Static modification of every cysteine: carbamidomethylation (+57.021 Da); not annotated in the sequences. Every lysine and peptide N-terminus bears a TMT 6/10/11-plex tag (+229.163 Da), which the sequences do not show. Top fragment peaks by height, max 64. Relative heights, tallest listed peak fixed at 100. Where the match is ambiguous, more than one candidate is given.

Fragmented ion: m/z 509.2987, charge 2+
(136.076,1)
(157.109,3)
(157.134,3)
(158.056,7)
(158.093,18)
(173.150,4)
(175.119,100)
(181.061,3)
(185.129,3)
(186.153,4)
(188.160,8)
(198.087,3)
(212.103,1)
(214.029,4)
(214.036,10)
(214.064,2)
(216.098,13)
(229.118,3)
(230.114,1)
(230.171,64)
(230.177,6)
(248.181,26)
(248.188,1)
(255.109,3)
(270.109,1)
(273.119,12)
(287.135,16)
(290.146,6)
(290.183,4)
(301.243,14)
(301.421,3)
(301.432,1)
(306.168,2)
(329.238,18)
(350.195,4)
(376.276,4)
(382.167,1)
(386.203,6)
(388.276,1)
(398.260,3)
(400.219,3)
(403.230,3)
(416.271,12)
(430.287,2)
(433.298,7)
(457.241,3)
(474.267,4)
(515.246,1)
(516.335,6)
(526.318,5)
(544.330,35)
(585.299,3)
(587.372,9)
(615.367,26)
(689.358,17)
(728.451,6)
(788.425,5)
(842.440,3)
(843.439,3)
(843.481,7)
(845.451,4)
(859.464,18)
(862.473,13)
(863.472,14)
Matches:
1. VSQALDR	99%
Precursor mass error: +1.1 ppm | Explained intensity: 71% | Backbone bonds with an ion: 6 of 6 | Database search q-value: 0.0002 | Taxon: Mus musculus | Measured neutral mass: 1016.583 Da | Order not fixed by the main ion series: none
Assigned peaks:
mz,ion
157.109,y1-H2O
157.134,int. AL-CO
158.093,y1-NH3
175.119,y1
185.129,int. AL
198.087,int. SQ-H2O
216.098,int. SQ
229.118,int. LD
230.171,whole tag
273.119,y2-NH3
287.135,int. SQA
290.146,y2
301.243,a1
329.238,b1
386.203,y3-NH3
388.276,a2
398.260,b2-H2O
400.219,int. SQAL
403.230,y3
416.271,b2
457.241,y4-NH3
474.267,y4
516.335,a3
526.318,b3-H2O
544.330,b3
585.299,y5-NH3
587.372,a4
615.367,b4
689.358,y6
728.451,b5
843.481,b6

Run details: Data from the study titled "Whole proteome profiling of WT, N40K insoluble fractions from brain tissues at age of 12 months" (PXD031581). Sample origin: Mus musculus. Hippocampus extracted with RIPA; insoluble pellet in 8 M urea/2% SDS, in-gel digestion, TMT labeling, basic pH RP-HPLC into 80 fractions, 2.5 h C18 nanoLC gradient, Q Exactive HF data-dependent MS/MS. Sample conditions: run type: fraction series; material: hippocampus; time: 12 months of age; extract: RIPA-insoluble fraction (8 M urea, 2% SDS); tmt mix: wild type and N40K transgenic; fraction: 36. The protease used was trypsin. The peptide ions were fragmented by HCD; the mass spectrometer was Q Exactive HF.